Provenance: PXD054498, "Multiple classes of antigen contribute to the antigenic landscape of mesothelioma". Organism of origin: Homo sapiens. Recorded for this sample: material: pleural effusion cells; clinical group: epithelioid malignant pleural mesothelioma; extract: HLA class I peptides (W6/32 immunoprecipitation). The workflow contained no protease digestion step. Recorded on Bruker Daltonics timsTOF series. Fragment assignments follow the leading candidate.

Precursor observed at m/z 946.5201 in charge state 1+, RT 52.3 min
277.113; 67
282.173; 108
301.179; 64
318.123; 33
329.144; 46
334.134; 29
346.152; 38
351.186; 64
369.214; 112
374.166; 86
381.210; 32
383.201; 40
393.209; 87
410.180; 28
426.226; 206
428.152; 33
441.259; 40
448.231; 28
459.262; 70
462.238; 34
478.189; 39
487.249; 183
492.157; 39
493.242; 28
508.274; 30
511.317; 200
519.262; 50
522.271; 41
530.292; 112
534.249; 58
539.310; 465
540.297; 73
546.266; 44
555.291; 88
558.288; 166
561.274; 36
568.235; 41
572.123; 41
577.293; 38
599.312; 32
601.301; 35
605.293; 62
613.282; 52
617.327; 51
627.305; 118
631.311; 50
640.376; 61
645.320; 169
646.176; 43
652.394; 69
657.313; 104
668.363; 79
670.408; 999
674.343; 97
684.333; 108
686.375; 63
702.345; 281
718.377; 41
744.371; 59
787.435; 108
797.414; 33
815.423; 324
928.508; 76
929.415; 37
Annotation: 670.408 (y7); 277.113 (b2 +FE); 374.166 (b3 +P); 487.249 (b4 +L); 558.288 (b5 +A); 645.320 (b6 +S); 702.345 (b7 +G); 815.423 (b8 +I); 652.394 (y7-H2O); 627.305 (b6-H2O); 684.333 (b7-H2O); 797.414 (b8-H2O); 459.262 (a4); 530.292 (a5); 617.327 (a6); 674.343 (a7); 787.435 (a8); 928.508 (precursor-H2O); 369.214 (int(PLAS)); 426.226 (int(PLASG)); 539.310 (int(PLASGI))
Call: FEPLASGIL 99%
Modifications: none | Bonds covered: 7 of 8 | From protein: Metalloproteinase inhibitor 1 (TIMP1, P01033) | Measured neutral mass: 945.513 Da | Residues the ladder does not order: F1-E2